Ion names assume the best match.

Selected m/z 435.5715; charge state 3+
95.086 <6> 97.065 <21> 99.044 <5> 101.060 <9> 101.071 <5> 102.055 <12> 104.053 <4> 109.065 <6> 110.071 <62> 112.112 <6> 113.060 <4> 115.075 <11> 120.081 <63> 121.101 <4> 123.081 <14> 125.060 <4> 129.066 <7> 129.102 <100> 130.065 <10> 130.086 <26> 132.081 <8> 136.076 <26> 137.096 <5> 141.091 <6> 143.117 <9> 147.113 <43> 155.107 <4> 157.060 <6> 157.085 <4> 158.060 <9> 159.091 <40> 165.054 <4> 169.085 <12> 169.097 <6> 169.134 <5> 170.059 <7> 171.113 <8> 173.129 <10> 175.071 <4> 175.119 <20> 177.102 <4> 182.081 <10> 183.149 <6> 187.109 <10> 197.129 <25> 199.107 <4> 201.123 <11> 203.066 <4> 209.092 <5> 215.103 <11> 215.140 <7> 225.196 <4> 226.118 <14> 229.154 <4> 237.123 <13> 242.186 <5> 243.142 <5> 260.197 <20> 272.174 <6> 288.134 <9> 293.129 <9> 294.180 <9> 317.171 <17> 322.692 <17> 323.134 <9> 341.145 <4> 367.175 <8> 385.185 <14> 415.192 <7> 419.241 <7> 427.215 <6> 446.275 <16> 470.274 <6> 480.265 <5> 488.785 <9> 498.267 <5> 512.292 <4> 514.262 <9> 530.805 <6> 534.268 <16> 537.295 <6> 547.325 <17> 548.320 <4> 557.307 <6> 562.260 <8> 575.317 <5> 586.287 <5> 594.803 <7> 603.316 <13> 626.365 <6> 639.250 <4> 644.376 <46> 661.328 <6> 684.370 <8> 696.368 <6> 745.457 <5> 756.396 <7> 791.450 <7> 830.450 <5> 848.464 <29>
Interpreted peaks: 147.113 = y1 +K, 260.197 = y2 +L, 446.275 = y3 +W, 547.325 = y4 +T, 644.376 = y5 +P, 322.692 = y5(2+), 791.450 = y6 +F, 848.464 = y7 +G, 488.785 = y8(2+) +K, 603.316 = y10(2+) +DN, 215.103 = b2 +VD, 514.262 = b5 +NKG, 661.328 = b6 +F, 129.102 = y1-18, 130.086 = y1-17, 242.186 = y2-18, 626.365 = y5-18, 830.450 = y7-18, 480.265 = y8-17(2+), 537.295 = y9-17(2+), 594.803 = y10-17(2+), 187.109 = a2, 367.175 = PTW-18 internal, 385.185 = PTW internal, 415.192 = DNKG internal, 498.267 = PTWL internal, 120.081 = imm. F, 159.091 = imm. W
Matches:
1. VDNKGFPTWLK - 0.99
Modifications: none
Molecular formula: C62H93N15O16
Bond coverage: 10 of 10
Source protein: Ezrin (EZR, P15311)
Protein positions: 50-60
Protein's organism: Homo sapiens
Observed mass: 1303.693 Da

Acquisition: The sample analysed here came from Homo sapiens. Conditions of this sample: material: lung tissue; clinical group: adjacent non-malignant lung tissue; method: nanoLC-MS/MS, Q Exactive Plus, data-dependent, label-free. The method of fragmentation was HCD.